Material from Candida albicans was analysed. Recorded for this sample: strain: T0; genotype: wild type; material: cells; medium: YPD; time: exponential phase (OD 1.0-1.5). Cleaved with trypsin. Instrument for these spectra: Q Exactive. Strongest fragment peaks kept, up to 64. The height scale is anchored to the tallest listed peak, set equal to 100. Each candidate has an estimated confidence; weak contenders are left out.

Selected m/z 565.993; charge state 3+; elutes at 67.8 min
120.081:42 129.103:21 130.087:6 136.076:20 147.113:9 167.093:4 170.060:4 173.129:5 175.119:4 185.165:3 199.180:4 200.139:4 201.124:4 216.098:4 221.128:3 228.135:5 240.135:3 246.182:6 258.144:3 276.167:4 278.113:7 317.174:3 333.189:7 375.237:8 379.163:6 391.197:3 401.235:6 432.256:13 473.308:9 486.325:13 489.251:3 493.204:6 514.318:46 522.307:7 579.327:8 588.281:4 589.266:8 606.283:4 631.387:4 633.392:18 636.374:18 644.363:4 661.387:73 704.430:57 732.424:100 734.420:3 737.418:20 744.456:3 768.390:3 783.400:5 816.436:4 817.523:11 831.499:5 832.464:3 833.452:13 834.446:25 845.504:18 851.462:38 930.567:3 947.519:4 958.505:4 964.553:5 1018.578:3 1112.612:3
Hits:
1. RIMLFALNTYNIVK: 0.99
Modifications: none | Molecular formula: C79H130N20O19S | Calculated mass: 1694.9542 Da | Cleavages seen: 10 of 13 | Organism: Candida albicans | Precursor neutral mass: 1694.957 Da | Order not fixed by the main ion series: R1-M3, N11-I12
Peaks accounted for: b6 732.424, b5 661.387, a6 704.430, b4 514.318, Imm-F 120.081, y7 851.462, y7-NH3 834.446, y1-H2O 129.103, y6 737.418, Imm-Y 136.076, b7 845.504, a5 633.392, y5 636.374, a4 486.325, y7-H2O 833.452, y1 147.113, y4 473.308, int YN 278.113, y2 246.182, b3 401.235, int NTY 379.163, y1-NH3 130.087, int NTYN 493.204, y8 964.553, int LN 228.135, int NT 216.098, b3^2+ 201.124, y8-NH3 947.519, int LN-CO 200.139, b5-NH3 644.363, int YNI 391.197